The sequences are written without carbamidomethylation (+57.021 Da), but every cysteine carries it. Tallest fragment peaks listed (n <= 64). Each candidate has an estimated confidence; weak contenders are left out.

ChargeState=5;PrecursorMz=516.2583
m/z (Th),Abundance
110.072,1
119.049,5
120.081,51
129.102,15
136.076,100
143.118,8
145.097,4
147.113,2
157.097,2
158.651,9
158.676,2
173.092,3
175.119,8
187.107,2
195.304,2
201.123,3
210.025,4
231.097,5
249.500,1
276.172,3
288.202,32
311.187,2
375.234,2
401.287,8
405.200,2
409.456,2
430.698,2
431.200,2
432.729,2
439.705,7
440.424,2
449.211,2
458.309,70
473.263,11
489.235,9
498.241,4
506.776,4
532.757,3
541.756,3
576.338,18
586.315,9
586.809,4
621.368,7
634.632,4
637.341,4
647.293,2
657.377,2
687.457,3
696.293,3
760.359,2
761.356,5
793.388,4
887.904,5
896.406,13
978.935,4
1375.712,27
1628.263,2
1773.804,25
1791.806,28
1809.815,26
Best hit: EGKEHDLSVSSDSTHVTFYGLLR
P(correct): 99%
Elemental formula: C112H173N31O39
Precursor error: +1.7 ppm
Bonds covered: 10 of 22
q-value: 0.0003
Protein match: Oxysterol-binding protein-related protein 8 (OSBPL8, Q9BZF1)
Organism: Homo sapiens
Order taken from the database: E1-D6, L7-S8, S11-T17
Ion assignments:
110.072	imm(H)
120.081	imm(F)
136.076	imm(Y)
175.119	y1
187.107	int(SV)
201.123	int(LS)
288.202	y2
311.187	y5²⁺
401.287	y3
439.705	b8-H2O²⁺
458.309	y4
489.235	b9-H2O²⁺
498.241	b9²⁺
532.757	b10-H2O²⁺
541.756	b10²⁺
621.368	y5
696.293	b6
896.406	b8
978.935	b18²⁺
1791.806	b17-H2O
1809.815	b17

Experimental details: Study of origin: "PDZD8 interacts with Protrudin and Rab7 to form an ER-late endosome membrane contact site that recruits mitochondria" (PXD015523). Taxonomy: Homo sapiens. Conditions of this sample: strain: HCT116; material: cells; treatment: DSP crosslinking; extract: immunoprecipitation, on-bead tryptic digest. For digestion, trypsin was used. What were the spectra measured on? Q Exactive Plus. Peaks come from MaxQuant's processed lists, in which most multiply charged fragments are given as 1+.